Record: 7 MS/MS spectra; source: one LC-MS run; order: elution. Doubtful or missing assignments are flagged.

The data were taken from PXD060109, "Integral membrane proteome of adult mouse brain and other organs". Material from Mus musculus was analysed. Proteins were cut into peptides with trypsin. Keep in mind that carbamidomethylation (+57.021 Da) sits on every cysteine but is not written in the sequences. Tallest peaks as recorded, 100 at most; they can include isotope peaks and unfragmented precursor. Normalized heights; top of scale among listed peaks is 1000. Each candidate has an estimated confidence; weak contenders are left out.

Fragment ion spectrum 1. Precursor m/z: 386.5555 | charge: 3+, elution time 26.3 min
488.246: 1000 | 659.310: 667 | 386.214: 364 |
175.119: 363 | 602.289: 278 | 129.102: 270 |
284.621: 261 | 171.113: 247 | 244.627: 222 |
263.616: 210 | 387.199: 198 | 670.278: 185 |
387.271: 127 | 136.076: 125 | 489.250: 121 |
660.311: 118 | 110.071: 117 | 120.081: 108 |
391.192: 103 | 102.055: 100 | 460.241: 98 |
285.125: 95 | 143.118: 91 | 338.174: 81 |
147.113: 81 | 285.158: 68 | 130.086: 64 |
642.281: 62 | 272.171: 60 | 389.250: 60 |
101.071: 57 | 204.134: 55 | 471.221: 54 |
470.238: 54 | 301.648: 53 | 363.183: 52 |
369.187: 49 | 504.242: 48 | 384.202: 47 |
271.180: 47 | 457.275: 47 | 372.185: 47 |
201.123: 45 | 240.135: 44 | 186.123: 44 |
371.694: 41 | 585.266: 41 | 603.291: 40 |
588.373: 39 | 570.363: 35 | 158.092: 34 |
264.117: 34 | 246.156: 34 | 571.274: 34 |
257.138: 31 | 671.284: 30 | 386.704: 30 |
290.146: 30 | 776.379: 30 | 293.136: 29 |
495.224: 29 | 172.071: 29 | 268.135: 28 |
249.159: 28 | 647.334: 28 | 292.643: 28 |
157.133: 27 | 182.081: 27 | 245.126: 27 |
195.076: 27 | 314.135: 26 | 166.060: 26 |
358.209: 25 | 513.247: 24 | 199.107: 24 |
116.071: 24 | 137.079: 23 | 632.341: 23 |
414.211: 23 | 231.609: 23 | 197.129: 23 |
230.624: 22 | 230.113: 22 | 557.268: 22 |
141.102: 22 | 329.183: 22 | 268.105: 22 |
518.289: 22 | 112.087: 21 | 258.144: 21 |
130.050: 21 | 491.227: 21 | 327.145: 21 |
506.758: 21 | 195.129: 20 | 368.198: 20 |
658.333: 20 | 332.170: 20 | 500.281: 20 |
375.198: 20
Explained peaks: 101.071 is Q immonium | 102.055 is E immonium | 129.102 is y1-H2O | 130.086 is y1-NH3 | 147.113 is y1 | 230.624 is y4++ | 258.144 is y2-H2O | 358.209 is b3 | 363.183 is y3 | 457.275 is b4 | 460.241 is y4 | 570.363 is b5 | 571.274 is y5-NH3
Candidate: KTQVLQPSEK
Reliability: 90%
Another precursor seems to contribute: LGNPTDR, 2+, precursor 386.70. Ions: 171.113 is b2 | 175.119 is y1 | 285.158 is b3 | 290.146 is y2 | 391.192 is y3 | 488.246 is y4 | 602.289 is y5 | 659.310 is y6

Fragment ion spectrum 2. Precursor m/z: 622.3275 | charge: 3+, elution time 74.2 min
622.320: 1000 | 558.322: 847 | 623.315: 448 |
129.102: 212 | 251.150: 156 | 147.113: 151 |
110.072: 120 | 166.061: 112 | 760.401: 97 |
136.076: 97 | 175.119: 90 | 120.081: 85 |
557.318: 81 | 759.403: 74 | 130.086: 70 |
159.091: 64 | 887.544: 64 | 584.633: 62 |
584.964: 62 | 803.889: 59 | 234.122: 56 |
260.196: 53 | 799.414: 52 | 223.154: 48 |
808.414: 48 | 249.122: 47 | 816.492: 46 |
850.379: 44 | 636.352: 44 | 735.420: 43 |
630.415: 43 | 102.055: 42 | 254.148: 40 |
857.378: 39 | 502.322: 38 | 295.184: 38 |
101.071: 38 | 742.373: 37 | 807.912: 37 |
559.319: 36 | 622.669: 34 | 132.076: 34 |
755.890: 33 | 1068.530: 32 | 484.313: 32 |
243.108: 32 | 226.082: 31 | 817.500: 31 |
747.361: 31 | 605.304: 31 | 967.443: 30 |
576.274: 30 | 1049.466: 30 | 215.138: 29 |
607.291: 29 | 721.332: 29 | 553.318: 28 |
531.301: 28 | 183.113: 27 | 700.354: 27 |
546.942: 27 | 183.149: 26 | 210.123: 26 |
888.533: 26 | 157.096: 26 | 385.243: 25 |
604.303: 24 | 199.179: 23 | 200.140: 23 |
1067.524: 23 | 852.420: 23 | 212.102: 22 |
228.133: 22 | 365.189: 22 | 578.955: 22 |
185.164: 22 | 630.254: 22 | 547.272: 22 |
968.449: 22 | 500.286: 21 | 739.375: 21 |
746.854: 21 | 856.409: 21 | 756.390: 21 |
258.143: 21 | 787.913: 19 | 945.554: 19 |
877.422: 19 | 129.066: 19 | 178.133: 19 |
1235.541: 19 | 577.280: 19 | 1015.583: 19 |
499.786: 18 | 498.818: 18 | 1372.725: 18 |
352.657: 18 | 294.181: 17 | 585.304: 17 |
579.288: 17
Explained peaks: 101.071 is Q immonium | 102.055 is E immonium | 110.072 is H immonium | 129.102 is y1-H2O | 130.086 is y1-NH3 | 147.113 is y1 | 159.091 is W immonium | 223.154 is a2 | 251.150 is b2 | 260.196 is y2 | 352.657 is b6-NH3++ | 365.189 is b3 | 484.313 is y4-H2O | 499.786 is y8-NH3++ | 500.286 is y8-NH3++ 13C | 502.322 is y4 | 584.633 is y14+++ | 584.964 is y14+++ 13C | 585.304 is y14+++ 13C2 | 607.291 is b5 | 622.320 is precursor+++ | 630.415 is y5 | 721.332 is b6 | 742.373 is y12-NH3++ | 746.854 is b12++ | 747.361 is b12++ 13C | 799.414 is y13-NH3++ | 807.912 is y13++ | 808.414 is y13++ 13C | 816.492 is y6 | 817.500 is y6 13C | 850.379 is b7 | 887.544 is y7 | 1015.583 is y8 | 1049.466 is b9 | 1235.541 is b10 | 1372.725 is y11
Candidate: IHNQNNEQAWKEILK
Reliability: 99%

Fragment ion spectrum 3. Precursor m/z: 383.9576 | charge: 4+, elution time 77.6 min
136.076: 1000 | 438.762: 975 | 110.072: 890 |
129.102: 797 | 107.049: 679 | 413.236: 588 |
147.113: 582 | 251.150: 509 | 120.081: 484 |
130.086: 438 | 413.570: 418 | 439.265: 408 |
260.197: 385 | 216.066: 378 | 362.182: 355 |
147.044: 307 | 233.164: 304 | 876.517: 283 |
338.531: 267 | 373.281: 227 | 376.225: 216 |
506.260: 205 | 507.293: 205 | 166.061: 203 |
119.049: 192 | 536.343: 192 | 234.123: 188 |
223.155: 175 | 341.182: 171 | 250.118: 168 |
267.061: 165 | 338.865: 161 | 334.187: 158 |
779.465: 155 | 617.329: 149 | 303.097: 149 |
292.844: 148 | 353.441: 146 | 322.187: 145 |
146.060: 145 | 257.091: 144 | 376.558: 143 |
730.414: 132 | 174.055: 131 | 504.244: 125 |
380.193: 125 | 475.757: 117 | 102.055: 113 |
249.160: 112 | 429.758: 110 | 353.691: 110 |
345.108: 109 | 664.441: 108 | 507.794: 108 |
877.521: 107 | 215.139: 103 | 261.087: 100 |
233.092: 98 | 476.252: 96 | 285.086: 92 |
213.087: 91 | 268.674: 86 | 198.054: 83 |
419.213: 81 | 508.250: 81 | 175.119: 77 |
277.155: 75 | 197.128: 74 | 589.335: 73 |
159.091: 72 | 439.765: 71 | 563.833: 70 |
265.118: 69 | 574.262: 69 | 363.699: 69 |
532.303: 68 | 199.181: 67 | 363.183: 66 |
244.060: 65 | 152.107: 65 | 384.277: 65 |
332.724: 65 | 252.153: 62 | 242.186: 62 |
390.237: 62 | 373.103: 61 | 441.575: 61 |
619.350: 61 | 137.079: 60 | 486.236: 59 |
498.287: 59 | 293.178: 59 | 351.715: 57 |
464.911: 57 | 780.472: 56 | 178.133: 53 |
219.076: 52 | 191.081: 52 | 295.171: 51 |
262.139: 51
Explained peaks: 102.055 is E immonium | 110.072 is H immonium | 129.102 is y1-H2O | 130.086 is y1-NH3 | 136.076 is Y immonium | 137.079 is Y immonium 13C | 147.113 is y1 | 242.186 is y2-H2O | 250.118 is a2 | 260.197 is y2 | 261.087 is b2-NH3 | 268.674 is y4++ | 292.844 is y7+++ | 293.178 is y7+++ 13C | 332.724 is y5++ | 338.531 is y8+++ | 338.865 is y8+++ 13C | 341.182 is internal PDK | 362.182 is internal ELH-H2O | 363.183 is internal ELH-H2O 13C | 373.281 is y3 | 376.225 is y9+++ | 376.558 is y9+++ 13C | 380.193 is internal ELH | 390.237 is y6++ | 429.758 is y7-H2O++ | 438.762 is y7++ | 439.265 is y7++ 13C | 439.765 is y7++ 13C2 | 498.287 is y8-H2O++ | 504.244 is internal PDKY | 507.293 is y8++ | 507.794 is y8++ 13C | 536.343 is y4 | 563.833 is y9++ | 617.329 is internal PDKYI | 619.350 is y10-H2O++ | 664.441 is y5 | 730.414 is internal PDKYIL | 779.465 is y6 | 780.472 is y6 13C | 876.517 is y7 | 877.521 is y7 13C
Candidate: NYELHPDKYILK
Reliability: 99%

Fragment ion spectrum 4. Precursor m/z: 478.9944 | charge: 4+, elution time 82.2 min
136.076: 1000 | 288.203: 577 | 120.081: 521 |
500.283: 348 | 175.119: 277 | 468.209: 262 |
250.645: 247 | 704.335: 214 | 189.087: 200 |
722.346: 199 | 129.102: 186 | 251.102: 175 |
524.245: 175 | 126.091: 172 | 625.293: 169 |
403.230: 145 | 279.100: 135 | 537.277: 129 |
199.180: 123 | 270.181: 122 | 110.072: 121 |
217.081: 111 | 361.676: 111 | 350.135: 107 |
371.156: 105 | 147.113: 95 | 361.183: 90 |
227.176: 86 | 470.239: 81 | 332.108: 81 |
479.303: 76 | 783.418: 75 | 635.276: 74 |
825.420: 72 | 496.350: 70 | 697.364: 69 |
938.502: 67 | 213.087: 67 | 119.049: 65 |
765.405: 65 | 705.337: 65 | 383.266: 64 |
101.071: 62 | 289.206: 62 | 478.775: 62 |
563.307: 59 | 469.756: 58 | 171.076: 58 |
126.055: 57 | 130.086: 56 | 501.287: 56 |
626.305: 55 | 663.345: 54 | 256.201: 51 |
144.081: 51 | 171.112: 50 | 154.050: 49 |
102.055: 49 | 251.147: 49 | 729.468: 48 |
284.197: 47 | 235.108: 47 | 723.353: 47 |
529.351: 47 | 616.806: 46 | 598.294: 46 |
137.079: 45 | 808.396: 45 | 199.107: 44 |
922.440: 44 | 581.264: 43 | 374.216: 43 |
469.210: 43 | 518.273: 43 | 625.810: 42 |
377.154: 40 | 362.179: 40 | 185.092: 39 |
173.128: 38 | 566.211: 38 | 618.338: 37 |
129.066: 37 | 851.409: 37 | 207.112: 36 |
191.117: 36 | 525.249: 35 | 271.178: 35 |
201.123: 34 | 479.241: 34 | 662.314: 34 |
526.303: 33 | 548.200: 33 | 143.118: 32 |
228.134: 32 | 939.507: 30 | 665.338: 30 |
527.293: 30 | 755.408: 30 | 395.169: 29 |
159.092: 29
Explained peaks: 101.071 is Q immonium | 102.055 is a1 | 110.072 is H immonium | 120.081 is F immonium | 136.076 is Y immonium | 137.079 is Y immonium 13C | 175.119 is y1 | 185.092 is internal PS | 213.087 is internal PD | 250.645 is y4++ | 251.147 is y4++ 13C | 271.178 is y2-NH3 | 288.203 is y2 | 289.206 is y2 13C | 350.135 is internal ADY | 371.156 is internal PSAD | 377.154 is b3-H2O | 395.169 is b3 | 403.230 is y3 | 468.209 is internal PPSAD | 469.210 is internal PPSAD 13C | 500.283 is y4 | 501.287 is y4 13C | 616.806 is b11-H2O++ | 618.338 is b5-H2O | 625.810 is b11++ | 663.345 is y5 | 765.405 is b6-H2O | 783.418 is b6
Candidate: EQHKLFPPSADYPDLR
Reliability: 99%

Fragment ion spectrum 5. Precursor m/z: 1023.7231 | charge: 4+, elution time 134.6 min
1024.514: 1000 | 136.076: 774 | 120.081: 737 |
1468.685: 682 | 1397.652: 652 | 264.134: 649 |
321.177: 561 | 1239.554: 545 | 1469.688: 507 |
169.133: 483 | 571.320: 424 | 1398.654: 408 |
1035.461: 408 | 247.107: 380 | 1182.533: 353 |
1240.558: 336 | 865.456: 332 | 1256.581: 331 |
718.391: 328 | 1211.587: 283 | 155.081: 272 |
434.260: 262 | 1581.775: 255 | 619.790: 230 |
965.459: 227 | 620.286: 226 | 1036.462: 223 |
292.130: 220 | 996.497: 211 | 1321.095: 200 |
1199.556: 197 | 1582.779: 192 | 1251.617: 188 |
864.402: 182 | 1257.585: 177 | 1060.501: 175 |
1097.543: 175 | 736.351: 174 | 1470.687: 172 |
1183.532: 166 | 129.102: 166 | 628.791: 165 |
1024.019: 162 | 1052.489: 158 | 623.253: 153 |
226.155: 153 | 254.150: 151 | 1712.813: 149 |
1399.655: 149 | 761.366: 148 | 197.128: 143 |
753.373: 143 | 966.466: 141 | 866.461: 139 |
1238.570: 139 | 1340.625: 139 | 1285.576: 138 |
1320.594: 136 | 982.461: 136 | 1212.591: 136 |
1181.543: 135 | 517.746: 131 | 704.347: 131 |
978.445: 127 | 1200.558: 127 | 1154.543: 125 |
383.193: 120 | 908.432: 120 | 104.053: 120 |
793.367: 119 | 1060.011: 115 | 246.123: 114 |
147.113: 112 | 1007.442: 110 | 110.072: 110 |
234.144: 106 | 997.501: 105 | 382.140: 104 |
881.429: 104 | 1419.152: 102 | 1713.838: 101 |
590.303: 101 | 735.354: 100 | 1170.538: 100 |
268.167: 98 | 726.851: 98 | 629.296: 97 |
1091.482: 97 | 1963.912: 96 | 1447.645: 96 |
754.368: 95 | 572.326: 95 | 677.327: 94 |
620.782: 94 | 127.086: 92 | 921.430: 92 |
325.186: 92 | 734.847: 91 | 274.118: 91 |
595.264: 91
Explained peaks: 104.053 is M immonium | 110.072 is H immonium | 120.081 is F immonium | 127.086 is internal GP-CO | 129.102 is y1-H2O | 136.076 is Y immonium | 147.113 is y1 | 155.081 is internal GP | 169.133 is internal PV-CO | 197.128 is internal PV | 234.144 is y2 | 254.150 is internal GPV | 264.134 is a2 | 268.167 is internal PVA | 274.118 is b2-H2O | 292.130 is b2 | 321.177 is y3 | 325.186 is internal GPVA | 382.140 is internal SYM | 383.193 is internal PVAD | 434.260 is y4 | 517.746 is b11-H2O++ | 571.320 is y5 | 572.326 is y5 13C | 590.303 is internal PNHLGA | 619.790 is b13-H2O++ | 620.286 is b13-H2O++ 13C | 620.782 is b13-H2O++ 13C2 | 623.253 is b5-NH3 | 628.791 is b13++ | 629.296 is b13++ 13C | 677.327 is b14++ | 718.391 is y6 | 726.851 is b15++ | 734.847 is y13++ | 735.354 is b6-H2O | 736.351 is b6-NH3 | 753.373 is b6 | 761.366 is y20+++ | 793.367 is b7-NH3 | 864.402 is b8-NH3 | 865.456 is y7 | 866.461 is y7 13C | 881.429 is b8 | 921.430 is b9-NH3 | 978.445 is b10-NH3 | 996.497 is y8 | 997.501 is y8 13C | 1007.442 is b21-NH3++ | 1035.461 is b11-NH3 | 1036.462 is b11-NH3 13C | 1052.489 is b11 | 1060.011 is y19++ | 1097.543 is y9 | 1181.543 is b12-H2O | 1182.533 is b12-NH3 | 1183.532 is b12-NH3 13C | 1199.556 is b12 | 1200.558 is b12 13C | 1211.587 is y10 | 1212.591 is y10 13C | 1238.570 is b13-H2O | 1239.554 is b13-NH3 | 1240.558 is b13-NH3 13C | 1256.581 is b13 | 1257.585 is b13 13C | 1320.594 is y24++ | 1321.095 is y24++ 13C | 1340.625 is y11 | 1397.652 is y12 | 1398.654 is y12 13C | 1399.655 is y12 13C2 | 1468.685 is y13 | 1469.688 is y13 13C | 1470.687 is y13 13C2 | 1581.775 is y14 | 1582.779 is y14 13C | 1712.813 is y15
Candidate: QYPNHLGAGGGFGPVADDGYGVSYMIAGENTMFFHISSK
Reliability: 99%

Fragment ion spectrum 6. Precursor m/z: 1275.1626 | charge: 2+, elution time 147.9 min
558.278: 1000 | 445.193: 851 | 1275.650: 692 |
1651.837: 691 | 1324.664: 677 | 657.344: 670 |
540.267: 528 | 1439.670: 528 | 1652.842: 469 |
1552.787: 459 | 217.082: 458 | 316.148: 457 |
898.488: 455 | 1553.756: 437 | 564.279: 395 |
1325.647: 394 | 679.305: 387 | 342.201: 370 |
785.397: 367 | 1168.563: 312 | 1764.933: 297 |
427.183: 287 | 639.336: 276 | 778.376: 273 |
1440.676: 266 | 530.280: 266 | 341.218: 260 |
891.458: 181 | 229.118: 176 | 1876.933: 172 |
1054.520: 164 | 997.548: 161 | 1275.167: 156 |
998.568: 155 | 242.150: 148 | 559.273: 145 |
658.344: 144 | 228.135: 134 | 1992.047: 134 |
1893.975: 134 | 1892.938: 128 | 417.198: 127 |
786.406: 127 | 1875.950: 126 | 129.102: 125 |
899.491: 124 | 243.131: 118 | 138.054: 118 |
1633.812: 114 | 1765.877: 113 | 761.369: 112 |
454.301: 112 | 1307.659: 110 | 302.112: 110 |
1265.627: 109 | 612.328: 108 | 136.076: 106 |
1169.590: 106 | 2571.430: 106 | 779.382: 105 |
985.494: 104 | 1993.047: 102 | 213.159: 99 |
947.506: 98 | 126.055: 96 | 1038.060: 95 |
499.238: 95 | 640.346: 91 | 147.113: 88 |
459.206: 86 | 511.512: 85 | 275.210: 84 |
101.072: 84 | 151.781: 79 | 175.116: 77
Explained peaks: 101.072 is Q immonium | 129.102 is y1-H2O | 136.076 is Y immonium | 147.113 is y1 | 213.159 is internal LV | 217.082 is b2 | 228.135 is internal VQ | 229.118 is internal EV | 242.150 is internal QI | 275.210 is y2 | 316.148 is b3 | 341.218 is internal LVQ | 342.201 is internal VEL | 417.198 is a4 | 427.183 is b4-H2O | 445.193 is b4 | 454.301 is internal LVQI | 530.280 is a5 | 540.267 is b5-H2O | 558.278 is b5 | 564.279 is y4 | 639.336 is b6-H2O | 657.344 is b6 | 658.344 is b6 13C | 679.305 is y5 | 778.376 is y6 | 779.382 is y6 13C | 785.397 is b7 | 786.406 is b7 13C | 891.458 is y7 | 898.488 is b8 | 899.491 is b8 13C | 997.548 is b9 | 1054.520 is y8 | 1168.563 is y9 | 1275.167 is precursor++ | 1324.664 is y11 | 1439.670 is y12 | 1440.676 is y12 13C | 1552.787 is y13 | 1633.812 is y14-H2O | 1651.837 is y14 | 1652.842 is y14 13C | 1764.933 is y15 | 1875.950 is y16-NH3 | 1992.047 is y17 | 1993.047 is y17 13C
Candidate: SEVELVQIVIDGVNYLVDCEKK
Reliability: 99%

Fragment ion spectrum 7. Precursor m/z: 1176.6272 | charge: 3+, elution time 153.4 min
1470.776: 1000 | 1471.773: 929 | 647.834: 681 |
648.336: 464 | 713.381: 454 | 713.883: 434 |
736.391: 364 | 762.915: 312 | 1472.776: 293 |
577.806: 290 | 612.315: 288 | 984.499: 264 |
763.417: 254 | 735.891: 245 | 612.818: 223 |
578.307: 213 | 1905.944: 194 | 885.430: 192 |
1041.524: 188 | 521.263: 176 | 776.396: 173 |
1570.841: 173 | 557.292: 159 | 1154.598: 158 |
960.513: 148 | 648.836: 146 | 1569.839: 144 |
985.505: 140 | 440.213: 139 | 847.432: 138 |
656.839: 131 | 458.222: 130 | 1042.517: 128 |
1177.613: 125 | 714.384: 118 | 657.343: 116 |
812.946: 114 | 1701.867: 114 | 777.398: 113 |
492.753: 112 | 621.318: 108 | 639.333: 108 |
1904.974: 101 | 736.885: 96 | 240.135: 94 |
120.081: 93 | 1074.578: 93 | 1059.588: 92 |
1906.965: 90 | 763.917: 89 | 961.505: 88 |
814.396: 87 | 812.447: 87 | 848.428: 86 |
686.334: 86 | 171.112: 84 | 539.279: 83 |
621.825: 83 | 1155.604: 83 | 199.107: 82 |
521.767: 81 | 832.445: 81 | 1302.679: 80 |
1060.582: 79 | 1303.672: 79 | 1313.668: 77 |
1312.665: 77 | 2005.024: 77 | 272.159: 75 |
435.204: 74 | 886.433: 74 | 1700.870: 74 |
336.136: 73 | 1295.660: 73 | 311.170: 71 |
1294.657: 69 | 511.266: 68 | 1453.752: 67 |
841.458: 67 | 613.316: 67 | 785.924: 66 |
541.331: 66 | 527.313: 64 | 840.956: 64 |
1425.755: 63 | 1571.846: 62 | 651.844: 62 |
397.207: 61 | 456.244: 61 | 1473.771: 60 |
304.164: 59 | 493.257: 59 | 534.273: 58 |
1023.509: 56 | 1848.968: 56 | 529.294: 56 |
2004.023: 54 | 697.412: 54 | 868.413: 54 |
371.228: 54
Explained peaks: 120.081 is F immonium | 171.112 is a2 | 199.107 is b2 | 272.159 is a3 | 304.164 is internal VGF | 311.170 is y5-H2O++ | 336.136 is internal GFM | 371.228 is internal SAIV | 397.207 is y3 | 435.204 is internal VGFM | 440.213 is b5-H2O | 456.244 is internal PTSAV | 458.222 is b5 | 511.266 is internal PAGWV | 529.294 is a6 | 539.279 is b6-H2O | 557.292 is b6 | 621.318 is y5-H2O | 639.333 is y5 | 651.844 is y11++ | 686.334 is b7 | 735.891 is y13++ | 736.391 is y13++ 13C | 776.396 is y6 | 777.398 is y6 13C | 814.396 is b8 | 847.432 is y7 | 848.428 is y7 13C | 868.413 is b9-NH3 | 885.430 is b9 | 886.433 is b9 13C | 960.513 is y8 | 984.499 is b10 | 985.505 is b10 13C | 1023.509 is b11-H2O | 1041.524 is b11 | 1059.588 is y9 | 1060.582 is y9 13C | 1154.598 is b12 | 1155.604 is b12 13C | 1294.657 is b14-H2O | 1295.660 is b14-NH3 | 1302.679 is y11 | 1303.672 is y11 13C | 1312.665 is b14 | 1313.668 is b14 13C | 1425.755 is b15 | 1453.752 is y13-NH3 | 1470.776 is y13 | 1471.773 is y13 13C | 1472.776 is y13 13C2 | 1473.771 is y13 13C3 | 1569.839 is y14 | 1570.841 is y14 13C | 1571.846 is y14 13C2 | 1700.870 is y15 | 1701.867 is y15 13C | 1904.974 is y17 | 2004.023 is y18 | 2005.024 is y18 13C
Candidate: TPTSAVEQAVGISAIVVGFMVPAGWVLAHLESYK
Reliability: 65%
Other possibilities: PTTSAVEQAVGISAIVVGFMVPAGWVLAHLESYK (confidence 35%)